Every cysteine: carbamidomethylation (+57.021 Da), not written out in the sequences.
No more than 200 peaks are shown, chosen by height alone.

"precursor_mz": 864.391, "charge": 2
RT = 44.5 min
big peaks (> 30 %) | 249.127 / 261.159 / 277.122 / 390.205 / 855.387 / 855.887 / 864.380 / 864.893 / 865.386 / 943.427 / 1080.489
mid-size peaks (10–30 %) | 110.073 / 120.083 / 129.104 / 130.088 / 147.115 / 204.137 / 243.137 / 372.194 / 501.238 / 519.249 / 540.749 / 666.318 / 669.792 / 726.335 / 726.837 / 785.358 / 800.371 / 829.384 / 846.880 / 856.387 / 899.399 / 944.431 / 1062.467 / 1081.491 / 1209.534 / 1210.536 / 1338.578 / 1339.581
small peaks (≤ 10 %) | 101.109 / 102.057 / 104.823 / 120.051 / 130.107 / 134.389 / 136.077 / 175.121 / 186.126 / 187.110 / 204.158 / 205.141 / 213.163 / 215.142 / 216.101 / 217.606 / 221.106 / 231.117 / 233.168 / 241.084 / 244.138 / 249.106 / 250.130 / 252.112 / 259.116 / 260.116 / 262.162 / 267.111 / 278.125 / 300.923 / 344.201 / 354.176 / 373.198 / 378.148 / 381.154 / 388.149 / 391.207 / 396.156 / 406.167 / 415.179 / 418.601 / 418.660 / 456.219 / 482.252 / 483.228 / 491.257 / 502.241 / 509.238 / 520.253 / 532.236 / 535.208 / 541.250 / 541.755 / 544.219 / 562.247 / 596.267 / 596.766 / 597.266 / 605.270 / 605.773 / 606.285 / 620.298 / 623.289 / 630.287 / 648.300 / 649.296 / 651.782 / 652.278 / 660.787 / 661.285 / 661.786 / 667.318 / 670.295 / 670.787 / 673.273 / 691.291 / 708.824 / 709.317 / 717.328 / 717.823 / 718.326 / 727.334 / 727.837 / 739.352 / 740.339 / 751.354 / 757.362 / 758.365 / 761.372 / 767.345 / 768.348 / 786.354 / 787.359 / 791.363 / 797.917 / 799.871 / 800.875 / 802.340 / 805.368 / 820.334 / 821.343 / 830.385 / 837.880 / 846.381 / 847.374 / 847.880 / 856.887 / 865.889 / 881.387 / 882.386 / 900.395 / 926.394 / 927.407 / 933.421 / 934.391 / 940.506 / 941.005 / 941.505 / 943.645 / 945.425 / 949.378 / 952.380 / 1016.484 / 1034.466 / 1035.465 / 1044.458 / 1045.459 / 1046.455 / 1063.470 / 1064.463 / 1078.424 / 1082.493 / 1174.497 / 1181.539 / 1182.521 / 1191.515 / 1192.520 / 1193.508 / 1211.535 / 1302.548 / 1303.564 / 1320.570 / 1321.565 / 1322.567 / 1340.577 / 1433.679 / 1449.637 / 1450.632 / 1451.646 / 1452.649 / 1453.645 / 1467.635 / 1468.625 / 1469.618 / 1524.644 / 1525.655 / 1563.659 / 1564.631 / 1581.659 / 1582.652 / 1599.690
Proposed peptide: EFLEEHNYFEEGGK
How sure: 99%
PTMs: none | Calculated mass: 1726.7475 Da | Matched intensity: 75% | Bond coverage: 13 of 13 | Taxon: Carnobacterium maltaromaticum | Neutral mass: 1726.767 Da
Explained peaks:
ion	m/z
imm K	101.11
a1	102.06
imm H	110.07
imm F	120.08
y1-H2O	129.10
y1-NH3	130.09
y1-H2O 13C	130.11
imm Y	136.08
y1	147.12
y2-H2O	186.13
y2-NH3	187.11
y2	204.14
y2 13C	205.14
internal-LE-CO	215.14
internal-LE	243.14
internal-LE 13C	244.14
a2	249.13
a2 13C	250.13
internal-HN	252.11
y3	261.16
y3 13C	262.16
internal-EH	267.11
b2	277.12
b2 13C	278.13
b3-H2O	372.19
b3-H2O 13C	373.20
internal-EEH-H2O	378.15
internal-EHN	381.15
b3	390.21
b3 13C	391.21
internal-EEH	396.16
internal-FEE	406.17
internal-HNY	415.18
a4	491.26
b4-H2O	501.24
b4-H2O 13C	502.24
internal-LEEH	509.24
b4	519.25
b4 13C	520.25
y9-NH3++	532.24
y9++	540.75
y9++ 13C	541.25
y9++ 13C2	541.76
internal-EHNY	544.22
internal-HNYF	562.25
b9-H2O++	596.27
b9-H2O++ 13C	596.77
b9-H2O++ 13C2	597.27
b9++	605.27
b9++ 13C	605.77
a5	620.30
b5-H2O	630.29
b5	648.30
b10-H2O++	660.79
b10-H2O++ 13C	661.29
b10-H2O++ 13C2	661.79
y6	666.32
y6 13C	667.32
b10++	669.79
b10++ 13C	670.30
y12-H2O++	717.33
y12-NH3++	717.82
y12-NH3++ 13C	718.33
y12++	726.34
y12++ 13C	726.84
y12++ 13C2	727.33
y12++ 13C3	727.84
a6	757.36
a6 13C	758.37
b6-H2O	767.35
b6-H2O 13C	768.35
b6	785.36
y13-NH3++	791.36
y13++	799.87
y13++ 13C	800.37
y13++ 13C2	800.88
y7	829.38
y7 13C	830.39
precursor-H2O++	855.39
precursor-NH3++	855.89
precursor-NH3++ 13C	856.39
precursor-NH3++ 13C2	856.89
b7-H2O	881.39
b7-H2O 13C	882.39
b7	899.40
b7 13C	900.40
y8-NH3	926.39
y8	943.43
y8 13C	944.43
a8	1034.47
a8 13C	1035.47
b8-H2O	1044.46
b8-H2O 13C	1045.46
b8-H2O 13C2	1046.46
b8	1062.47
b8 13C	1063.47
y9	1080.49
y9 13C	1081.49
y9 13C2	1082.49
a9	1181.54
b9-H2O	1191.52
b9-H2O 13C	1192.52
b9	1209.53
b9 13C	1210.54
b9 13C2	1211.54
b10-H2O	1320.57
b10-NH3	1321.57
b10-NH3 13C	1322.57
b10	1338.58
b10 13C	1339.58
b10 13C2	1340.58
y12	1451.65
y12 13C	1452.65
y12 13C2	1453.65
b11	1467.64
b12	1524.64
b12 13C	1525.66
b13-H2O	1563.66
b13-NH3	1564.63
b13	1581.66
b13 13C	1582.65

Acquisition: Recorded for this sample: material: bacterial cells; medium: meat simulation medium; time: exponential growth phase. The enzyme used for digestion was trypsin. Acquisition details: instrument Q Exactive HF-X, fragmentation HCD.